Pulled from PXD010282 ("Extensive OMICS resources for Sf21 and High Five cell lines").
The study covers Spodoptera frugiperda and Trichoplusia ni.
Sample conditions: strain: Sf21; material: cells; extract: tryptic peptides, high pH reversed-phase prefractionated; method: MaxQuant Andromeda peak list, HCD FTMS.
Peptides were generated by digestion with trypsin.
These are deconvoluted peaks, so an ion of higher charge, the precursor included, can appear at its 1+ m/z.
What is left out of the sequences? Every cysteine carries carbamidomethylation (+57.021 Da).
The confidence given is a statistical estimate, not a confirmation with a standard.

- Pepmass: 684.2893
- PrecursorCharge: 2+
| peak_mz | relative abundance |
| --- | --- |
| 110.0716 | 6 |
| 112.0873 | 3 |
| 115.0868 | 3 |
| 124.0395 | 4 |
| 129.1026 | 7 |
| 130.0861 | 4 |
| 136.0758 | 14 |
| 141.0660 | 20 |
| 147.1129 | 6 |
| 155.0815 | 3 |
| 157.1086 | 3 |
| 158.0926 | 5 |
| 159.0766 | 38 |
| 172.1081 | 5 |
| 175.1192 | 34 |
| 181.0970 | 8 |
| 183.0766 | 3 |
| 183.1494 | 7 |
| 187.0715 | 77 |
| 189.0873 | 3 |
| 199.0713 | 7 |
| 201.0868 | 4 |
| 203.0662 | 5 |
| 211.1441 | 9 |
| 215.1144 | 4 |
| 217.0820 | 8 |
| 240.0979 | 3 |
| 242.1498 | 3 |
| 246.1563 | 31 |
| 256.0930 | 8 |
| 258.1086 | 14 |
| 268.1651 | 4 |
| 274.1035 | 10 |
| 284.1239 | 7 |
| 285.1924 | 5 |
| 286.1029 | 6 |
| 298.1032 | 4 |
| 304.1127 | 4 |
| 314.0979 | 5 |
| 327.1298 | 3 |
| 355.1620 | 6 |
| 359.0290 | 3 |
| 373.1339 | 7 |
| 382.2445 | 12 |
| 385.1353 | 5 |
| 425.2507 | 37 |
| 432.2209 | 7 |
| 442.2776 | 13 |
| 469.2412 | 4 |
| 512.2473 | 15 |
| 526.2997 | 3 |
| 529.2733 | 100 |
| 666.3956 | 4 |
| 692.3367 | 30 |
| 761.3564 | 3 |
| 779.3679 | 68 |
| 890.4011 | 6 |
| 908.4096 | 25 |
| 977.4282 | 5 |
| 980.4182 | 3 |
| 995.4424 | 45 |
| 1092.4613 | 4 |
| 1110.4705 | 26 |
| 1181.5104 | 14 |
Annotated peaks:
- 175.1192: y(1)
- 246.1563: y(2)
- 432.2209: y(4)
- 529.2733: y(5)
- 692.3367: y(6)
- 779.3679: y(7)
- 908.4096: y(8)
- 995.4424: y(9)
- 1110.4705: y(10)
- 1181.5104: y(11)
- 187.0715: b(2)
- 258.1086: b(3)
- 373.1339: b(4)
- 157.1086: y(1)-H2O
- 158.0926: y(1)-NH3
- 512.2473: y(5)-NH3
- 761.3564: y(7)-H2O
- 890.4011: y(8)-H2O
- 977.4282: y(9)-H2O
- 1092.4613: y(10)-H2O
- 240.0979: b(3)-H2O
- 159.0766: a(2)
- 155.0815: internal PG
- 183.0766: internal EA-H2O
- 189.0873: internal SE-CO
- 199.0713: internal SE-H2O
- 201.0868: internal EA
- 203.0662: internal DS
- 217.0820: internal SE
- 256.0930: internal ADS-H2O
- 274.1035: internal ADS
- 284.1239: internal PGE
- 286.1029: internal SES-H2O
- 304.1127: internal SES
- 355.1620: internal PGEA
- 112.0873: Imm-R-NH3
- 136.0758: Imm-Y
Potential peptides:
1. GEADSESYPGEAR [firm, 99%]
Formula: C55H82N16O25 | Precursor error: +0.3 ppm | Explained intensity: 77% | Backbone bonds with an ion: 10 of 12 | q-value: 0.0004 | Measured neutral mass: 1366.564 Da | Residues the ladder does not order: G1-E2, G10-E11